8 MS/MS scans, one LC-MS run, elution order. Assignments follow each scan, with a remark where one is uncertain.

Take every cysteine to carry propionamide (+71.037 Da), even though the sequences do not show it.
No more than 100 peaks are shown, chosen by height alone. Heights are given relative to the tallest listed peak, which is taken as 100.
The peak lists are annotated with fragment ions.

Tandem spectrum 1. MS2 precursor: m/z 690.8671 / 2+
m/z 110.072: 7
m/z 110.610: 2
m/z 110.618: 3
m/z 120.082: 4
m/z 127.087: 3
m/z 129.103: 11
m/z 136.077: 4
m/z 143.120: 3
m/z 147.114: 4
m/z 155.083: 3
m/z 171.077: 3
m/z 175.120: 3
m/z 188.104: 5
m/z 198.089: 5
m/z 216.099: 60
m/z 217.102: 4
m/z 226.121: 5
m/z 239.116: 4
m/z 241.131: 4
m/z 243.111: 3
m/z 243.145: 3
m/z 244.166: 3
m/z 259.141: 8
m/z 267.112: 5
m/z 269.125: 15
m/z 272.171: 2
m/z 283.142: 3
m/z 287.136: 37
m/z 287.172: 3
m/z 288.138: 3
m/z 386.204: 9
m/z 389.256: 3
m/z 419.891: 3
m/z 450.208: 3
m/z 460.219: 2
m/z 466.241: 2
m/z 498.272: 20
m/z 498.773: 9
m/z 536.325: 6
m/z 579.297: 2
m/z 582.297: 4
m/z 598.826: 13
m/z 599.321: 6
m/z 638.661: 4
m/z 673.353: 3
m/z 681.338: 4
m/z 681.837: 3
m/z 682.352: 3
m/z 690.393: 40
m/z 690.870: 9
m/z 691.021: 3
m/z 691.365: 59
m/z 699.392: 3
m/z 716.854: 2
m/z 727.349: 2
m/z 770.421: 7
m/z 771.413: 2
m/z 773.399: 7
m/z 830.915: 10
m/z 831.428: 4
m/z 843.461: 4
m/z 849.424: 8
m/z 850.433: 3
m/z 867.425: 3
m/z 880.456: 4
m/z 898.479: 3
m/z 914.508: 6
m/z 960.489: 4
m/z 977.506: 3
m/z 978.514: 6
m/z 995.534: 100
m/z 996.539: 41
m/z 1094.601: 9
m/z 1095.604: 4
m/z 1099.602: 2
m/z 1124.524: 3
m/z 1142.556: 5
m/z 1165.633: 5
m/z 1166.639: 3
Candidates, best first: no confident match
Precursor neutral mass: 1379.720 Da

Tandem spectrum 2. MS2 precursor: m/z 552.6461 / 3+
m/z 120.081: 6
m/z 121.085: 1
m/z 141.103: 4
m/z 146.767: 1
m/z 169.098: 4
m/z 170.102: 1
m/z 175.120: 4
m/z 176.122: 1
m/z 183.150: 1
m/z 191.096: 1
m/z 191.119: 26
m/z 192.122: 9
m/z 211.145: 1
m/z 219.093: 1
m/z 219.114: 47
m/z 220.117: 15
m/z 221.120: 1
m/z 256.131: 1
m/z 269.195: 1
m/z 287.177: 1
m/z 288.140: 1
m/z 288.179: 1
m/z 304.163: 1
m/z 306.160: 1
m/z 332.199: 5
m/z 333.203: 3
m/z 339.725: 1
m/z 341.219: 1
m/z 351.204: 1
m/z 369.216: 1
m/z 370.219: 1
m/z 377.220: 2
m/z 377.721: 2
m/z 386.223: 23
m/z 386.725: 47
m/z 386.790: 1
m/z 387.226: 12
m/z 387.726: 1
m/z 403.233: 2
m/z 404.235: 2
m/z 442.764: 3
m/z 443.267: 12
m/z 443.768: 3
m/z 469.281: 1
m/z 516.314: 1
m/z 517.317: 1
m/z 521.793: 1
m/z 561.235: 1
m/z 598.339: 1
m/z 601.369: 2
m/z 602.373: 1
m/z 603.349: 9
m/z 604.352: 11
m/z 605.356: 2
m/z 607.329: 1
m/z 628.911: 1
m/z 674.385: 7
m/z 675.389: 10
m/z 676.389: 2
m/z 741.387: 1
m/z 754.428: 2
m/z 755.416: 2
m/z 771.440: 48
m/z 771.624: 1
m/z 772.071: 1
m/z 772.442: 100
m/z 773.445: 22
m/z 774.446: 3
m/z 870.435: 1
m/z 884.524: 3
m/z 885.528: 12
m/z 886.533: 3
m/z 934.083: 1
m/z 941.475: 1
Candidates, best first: unknown
Precursor neutral mass: 1654.916 Da
Seems to contain ions of: AFLPASLVER/2 at m/z 551.82, with y1 = 175.120 | b2 = 219.114 | y2 = 304.163 | b3 = 332.199 | y3 = 403.233 | y4 = 516.314 | y5 = 603.349 | y6 = 674.385 | y7 = 771.440 | y8 = 884.524

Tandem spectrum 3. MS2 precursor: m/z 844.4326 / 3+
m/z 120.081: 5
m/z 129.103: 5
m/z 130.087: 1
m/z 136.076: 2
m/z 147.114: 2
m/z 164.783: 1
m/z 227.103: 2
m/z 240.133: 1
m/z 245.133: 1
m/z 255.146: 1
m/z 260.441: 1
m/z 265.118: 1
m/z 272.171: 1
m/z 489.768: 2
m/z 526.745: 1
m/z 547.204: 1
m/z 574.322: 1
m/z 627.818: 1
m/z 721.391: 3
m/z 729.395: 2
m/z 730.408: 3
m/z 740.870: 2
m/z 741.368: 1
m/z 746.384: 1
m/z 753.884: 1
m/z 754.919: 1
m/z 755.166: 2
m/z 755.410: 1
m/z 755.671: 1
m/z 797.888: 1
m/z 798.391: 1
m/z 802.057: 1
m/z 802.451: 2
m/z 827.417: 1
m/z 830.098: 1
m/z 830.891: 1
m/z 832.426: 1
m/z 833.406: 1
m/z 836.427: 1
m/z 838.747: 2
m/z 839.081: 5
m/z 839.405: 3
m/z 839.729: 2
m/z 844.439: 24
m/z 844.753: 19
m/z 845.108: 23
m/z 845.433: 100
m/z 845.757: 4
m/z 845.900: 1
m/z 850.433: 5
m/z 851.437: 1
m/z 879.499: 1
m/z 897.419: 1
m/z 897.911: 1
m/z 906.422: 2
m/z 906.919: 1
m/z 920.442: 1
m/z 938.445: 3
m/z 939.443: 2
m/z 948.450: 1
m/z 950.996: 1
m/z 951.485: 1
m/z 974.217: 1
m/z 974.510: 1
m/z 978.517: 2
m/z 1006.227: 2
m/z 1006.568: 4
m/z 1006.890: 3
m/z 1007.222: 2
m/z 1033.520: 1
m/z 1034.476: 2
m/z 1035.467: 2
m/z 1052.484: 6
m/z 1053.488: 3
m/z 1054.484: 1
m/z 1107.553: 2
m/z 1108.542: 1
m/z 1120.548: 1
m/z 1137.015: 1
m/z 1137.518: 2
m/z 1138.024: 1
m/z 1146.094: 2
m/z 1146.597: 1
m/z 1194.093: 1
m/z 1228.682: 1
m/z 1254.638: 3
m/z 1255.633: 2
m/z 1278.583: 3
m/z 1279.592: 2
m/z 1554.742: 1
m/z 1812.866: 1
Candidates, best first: no reliable match
Precursor neutral mass: 2530.276 Da

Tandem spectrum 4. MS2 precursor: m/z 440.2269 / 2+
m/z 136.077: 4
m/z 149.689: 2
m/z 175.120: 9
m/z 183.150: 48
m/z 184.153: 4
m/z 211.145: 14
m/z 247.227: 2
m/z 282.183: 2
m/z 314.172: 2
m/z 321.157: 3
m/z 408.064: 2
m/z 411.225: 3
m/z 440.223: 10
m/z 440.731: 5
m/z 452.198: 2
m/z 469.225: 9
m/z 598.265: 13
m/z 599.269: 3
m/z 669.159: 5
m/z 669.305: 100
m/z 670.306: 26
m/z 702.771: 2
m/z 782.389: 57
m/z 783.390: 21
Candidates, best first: no reliable match
Precursor neutral mass: 878.439 Da

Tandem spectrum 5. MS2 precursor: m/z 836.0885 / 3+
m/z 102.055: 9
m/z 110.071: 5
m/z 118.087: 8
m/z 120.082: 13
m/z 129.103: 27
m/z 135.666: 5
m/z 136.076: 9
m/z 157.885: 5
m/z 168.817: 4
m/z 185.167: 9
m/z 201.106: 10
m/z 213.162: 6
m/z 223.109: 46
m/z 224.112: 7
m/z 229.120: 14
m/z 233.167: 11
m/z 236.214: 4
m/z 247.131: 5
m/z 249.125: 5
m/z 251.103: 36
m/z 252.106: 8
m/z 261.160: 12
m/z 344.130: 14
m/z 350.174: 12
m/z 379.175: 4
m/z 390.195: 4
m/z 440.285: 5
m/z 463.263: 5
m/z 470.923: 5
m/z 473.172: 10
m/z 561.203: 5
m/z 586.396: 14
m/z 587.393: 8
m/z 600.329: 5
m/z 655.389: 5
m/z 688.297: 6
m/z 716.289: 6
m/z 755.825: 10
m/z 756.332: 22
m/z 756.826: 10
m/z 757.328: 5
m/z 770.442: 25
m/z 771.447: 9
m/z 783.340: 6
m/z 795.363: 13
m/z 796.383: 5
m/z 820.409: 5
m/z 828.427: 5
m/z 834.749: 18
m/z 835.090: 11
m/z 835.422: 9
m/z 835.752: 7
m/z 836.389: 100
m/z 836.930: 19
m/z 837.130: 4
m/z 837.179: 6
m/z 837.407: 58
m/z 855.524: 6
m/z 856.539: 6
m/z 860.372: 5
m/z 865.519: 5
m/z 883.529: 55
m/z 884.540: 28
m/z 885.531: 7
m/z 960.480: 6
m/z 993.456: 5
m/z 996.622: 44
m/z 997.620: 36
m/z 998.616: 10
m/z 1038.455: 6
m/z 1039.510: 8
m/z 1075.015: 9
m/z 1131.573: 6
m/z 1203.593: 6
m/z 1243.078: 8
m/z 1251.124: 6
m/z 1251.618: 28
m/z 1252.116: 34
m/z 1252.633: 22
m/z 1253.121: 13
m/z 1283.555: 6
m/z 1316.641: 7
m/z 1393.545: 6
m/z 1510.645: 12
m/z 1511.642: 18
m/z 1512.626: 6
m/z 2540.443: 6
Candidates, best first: no peptide assigned
Precursor neutral mass: 2505.244 Da

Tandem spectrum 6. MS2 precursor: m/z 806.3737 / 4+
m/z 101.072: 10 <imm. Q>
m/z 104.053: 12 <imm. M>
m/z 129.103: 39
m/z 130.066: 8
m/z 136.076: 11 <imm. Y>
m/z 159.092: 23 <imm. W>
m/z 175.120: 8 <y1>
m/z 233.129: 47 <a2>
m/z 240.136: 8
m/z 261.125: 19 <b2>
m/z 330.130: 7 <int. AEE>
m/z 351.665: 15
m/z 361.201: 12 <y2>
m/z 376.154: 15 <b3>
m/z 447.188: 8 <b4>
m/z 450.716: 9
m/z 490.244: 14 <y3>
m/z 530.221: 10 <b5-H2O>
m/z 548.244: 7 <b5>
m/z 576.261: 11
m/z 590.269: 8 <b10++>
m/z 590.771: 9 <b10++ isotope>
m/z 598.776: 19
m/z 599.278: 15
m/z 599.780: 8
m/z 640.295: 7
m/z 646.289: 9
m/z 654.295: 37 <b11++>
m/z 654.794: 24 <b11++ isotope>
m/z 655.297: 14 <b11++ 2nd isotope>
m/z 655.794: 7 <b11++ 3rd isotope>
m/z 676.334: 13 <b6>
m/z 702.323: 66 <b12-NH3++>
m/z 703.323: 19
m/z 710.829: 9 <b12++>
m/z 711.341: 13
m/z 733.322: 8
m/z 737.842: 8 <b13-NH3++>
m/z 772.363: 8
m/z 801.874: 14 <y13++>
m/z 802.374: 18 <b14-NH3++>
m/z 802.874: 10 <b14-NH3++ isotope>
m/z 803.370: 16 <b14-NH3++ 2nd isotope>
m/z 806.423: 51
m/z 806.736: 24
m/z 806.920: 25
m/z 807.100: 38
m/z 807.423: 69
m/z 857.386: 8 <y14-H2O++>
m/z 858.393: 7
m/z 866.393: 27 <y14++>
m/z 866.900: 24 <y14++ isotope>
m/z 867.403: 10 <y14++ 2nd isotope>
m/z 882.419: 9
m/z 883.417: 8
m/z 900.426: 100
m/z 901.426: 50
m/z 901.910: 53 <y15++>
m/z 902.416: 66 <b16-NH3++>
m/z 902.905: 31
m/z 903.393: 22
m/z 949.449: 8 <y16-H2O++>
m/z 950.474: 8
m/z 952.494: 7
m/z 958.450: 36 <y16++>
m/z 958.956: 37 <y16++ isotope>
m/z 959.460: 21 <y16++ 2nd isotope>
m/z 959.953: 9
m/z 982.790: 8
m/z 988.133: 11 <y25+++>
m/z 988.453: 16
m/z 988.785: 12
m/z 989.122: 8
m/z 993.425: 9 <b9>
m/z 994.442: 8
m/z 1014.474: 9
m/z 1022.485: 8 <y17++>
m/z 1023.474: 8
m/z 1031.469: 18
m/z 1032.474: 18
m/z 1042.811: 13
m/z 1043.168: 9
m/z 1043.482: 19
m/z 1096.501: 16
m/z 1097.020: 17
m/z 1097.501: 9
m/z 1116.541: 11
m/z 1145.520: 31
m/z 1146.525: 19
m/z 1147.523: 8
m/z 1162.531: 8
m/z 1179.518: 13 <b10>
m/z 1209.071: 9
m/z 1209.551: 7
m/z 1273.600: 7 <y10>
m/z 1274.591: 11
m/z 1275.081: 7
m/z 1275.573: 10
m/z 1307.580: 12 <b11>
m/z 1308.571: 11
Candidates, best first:
1. PYDATKMADWQIAEEAEK(+42.01)NM(+15.99)PTPGEWR (very high, 98%)
Theoretical neutral mass: 3221.4434 Da | Precursor neutral mass: 3221.466 Da

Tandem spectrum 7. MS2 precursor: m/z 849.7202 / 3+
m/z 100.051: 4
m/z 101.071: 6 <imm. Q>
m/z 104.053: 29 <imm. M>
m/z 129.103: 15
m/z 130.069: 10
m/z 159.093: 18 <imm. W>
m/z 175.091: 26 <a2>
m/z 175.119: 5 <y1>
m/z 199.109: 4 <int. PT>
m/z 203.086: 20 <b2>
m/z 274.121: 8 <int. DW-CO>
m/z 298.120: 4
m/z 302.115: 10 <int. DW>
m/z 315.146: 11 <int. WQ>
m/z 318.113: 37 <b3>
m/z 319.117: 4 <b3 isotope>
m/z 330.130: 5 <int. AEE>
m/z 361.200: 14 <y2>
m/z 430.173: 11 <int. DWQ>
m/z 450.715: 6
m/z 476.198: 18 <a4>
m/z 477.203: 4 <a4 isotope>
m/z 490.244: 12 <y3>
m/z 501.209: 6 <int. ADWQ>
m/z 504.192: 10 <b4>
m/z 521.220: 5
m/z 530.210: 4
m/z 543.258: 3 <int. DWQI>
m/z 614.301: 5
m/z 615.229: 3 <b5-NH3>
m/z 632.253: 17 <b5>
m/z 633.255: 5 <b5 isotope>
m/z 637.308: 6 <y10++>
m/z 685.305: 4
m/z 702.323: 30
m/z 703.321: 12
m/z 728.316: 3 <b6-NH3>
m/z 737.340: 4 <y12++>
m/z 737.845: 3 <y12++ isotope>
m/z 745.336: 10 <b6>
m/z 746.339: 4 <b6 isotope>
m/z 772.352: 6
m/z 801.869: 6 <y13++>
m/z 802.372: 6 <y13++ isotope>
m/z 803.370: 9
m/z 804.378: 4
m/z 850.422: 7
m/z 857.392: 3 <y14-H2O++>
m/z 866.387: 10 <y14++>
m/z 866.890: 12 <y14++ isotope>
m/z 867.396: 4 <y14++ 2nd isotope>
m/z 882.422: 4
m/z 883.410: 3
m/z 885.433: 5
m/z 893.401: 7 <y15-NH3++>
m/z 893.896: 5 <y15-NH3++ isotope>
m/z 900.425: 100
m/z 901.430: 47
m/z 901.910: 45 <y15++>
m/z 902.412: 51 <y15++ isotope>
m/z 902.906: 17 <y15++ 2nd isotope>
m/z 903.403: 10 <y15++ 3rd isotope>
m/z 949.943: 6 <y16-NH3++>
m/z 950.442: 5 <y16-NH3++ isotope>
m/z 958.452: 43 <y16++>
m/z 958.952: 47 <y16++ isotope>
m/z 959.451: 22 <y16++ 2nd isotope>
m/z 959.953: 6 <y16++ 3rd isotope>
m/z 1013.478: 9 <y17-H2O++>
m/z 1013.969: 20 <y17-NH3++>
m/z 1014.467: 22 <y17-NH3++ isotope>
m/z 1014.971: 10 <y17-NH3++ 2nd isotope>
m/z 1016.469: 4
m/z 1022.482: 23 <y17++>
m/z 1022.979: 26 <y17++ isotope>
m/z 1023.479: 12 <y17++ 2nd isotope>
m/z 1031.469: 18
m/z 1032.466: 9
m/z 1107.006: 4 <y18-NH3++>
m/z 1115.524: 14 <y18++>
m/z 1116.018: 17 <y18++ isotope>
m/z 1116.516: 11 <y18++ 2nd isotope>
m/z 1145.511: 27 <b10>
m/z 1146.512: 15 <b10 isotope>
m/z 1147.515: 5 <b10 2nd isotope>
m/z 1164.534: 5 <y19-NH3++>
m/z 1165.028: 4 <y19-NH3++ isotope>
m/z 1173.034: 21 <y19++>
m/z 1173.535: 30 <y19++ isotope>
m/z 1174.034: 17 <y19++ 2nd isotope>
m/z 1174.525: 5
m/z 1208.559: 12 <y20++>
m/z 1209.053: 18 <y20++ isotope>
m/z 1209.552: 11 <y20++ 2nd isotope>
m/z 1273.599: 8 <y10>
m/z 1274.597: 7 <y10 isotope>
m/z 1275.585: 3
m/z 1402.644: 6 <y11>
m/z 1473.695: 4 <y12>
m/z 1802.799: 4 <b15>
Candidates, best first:
1. MADWQIAEEAEK(+42.01)NM(+15.99)PTPGEWR (very high, 99%)
Theoretical neutral mass: 2546.1206 Da | Precursor neutral mass: 2546.139 Da

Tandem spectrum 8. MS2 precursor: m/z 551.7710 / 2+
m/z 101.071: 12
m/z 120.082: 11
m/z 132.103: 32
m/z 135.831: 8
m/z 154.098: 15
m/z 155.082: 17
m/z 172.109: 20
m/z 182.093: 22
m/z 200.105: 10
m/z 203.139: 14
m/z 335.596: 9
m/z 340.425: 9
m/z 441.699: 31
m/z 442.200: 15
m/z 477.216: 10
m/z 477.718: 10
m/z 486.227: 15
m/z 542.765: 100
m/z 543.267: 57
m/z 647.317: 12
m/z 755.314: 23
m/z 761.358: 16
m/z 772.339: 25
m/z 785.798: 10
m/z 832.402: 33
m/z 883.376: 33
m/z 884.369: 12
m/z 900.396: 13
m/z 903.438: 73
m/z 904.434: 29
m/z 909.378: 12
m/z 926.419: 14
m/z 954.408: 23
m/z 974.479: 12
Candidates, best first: no confident match
Precursor neutral mass: 1101.527 Da

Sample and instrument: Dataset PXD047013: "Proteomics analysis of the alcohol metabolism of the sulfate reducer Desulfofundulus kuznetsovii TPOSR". Organism(s): Desulfofundulus sp. TPOSR. Sample details: strain: TPOSR (DSM 110707); genome: GCF_011393055.1; material: cells; treatment: lactate (20 mM) as electron donor; time: mid-exponential phase. The enzyme used for digestion was trypsin. The instrument in this experiment was Orbitrap Exploris 480; ions were fragmented by HCD.